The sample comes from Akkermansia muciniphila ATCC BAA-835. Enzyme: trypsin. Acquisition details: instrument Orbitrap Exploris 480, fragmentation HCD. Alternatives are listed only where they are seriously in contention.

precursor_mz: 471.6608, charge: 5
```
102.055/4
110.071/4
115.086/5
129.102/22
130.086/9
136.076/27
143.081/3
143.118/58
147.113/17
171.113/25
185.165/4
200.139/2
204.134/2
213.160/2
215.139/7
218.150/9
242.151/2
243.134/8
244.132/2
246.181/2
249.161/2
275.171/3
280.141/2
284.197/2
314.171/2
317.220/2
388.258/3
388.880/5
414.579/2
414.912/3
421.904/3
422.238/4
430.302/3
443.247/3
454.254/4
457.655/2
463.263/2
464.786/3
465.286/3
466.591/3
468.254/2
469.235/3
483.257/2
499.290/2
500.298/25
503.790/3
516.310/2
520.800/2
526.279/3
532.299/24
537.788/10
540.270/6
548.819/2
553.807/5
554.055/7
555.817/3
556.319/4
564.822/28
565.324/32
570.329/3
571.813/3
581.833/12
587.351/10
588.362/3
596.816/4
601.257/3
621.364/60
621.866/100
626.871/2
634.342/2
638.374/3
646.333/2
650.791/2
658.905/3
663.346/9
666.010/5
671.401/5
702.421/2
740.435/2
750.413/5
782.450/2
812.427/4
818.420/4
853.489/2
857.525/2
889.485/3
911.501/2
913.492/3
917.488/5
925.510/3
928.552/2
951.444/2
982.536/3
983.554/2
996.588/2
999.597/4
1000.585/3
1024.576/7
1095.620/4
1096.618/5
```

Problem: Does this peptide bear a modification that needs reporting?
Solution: No, none to report.

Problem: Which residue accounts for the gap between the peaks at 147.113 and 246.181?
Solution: The distance between the peaks is 99.068, which fits the residue mass of valine (V), 99.068.

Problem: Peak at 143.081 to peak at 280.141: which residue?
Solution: Delta = 137.060; match: histidine (H) (residue mass 137.059).

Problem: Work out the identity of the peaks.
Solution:
136.076	immonium Y
532.299	y10++
129.102	y1-H2O+
147.113	y1+
581.833	y11++
130.086	y1-NH3+
540.270	b9++
115.086	a2+
666.010	b18+++
596.816	b10++
110.071	immonium H
454.254	y8++
570.329	y6-H2O+
889.485	y8-H2O+
143.081	b2+
638.374	y12++
443.247	y19^5
503.790	y9++
280.141	b3+
468.254	prec-NH3^5
951.444	b8+
246.181	y2+
702.421	y13++

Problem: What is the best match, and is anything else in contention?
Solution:
1. AAHKQNWDKIVGVYRDGGLVK 0.99
Further peaks fit a co-eluting peptide: AVLEAAGVRDIVAK (3+), giving b2+ 171.113, y2+ 218.150, b3+ 284.197, y3+ 317.220, y4+ 430.302, y8+ 857.525, y9+ 928.552, b10+ 982.536, y10+ 999.597, b11+ 1095.620